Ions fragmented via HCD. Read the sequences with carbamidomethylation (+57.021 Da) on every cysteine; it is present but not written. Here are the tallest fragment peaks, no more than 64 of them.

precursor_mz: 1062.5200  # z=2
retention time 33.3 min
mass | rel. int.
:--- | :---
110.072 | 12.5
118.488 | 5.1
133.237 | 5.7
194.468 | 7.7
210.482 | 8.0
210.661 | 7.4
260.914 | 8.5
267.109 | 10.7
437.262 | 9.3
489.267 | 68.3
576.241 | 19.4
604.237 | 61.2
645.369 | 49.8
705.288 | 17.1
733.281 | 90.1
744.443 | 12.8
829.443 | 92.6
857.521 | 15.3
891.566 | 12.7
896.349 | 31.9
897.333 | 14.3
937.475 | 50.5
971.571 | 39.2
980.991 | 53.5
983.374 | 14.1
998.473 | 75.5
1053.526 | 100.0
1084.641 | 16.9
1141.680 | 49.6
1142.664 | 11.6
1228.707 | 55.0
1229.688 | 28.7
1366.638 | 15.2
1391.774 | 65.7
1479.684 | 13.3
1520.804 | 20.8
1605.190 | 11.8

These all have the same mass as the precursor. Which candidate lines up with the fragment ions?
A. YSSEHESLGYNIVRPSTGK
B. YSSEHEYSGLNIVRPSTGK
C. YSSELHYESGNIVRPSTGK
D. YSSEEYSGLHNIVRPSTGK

Answer: B

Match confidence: 99%
Peak identities:
1053.526  precursor-H2O++
829.443  y15++
733.281  b6+
489.267  y5+
1391.774  y13+
604.237  b5+
1228.707  y12+
980.991  y18++
937.475  y17++
645.369  y6+
1141.680  y11+
971.571  y9+
896.349  b7+
1520.804  y14+
576.241  a5+
705.288  a6+
1084.641  y10+
857.521  y8+
983.374  b8+
1479.684  b13+
744.443  y7+
110.072  imm(H)
267.109  EH internal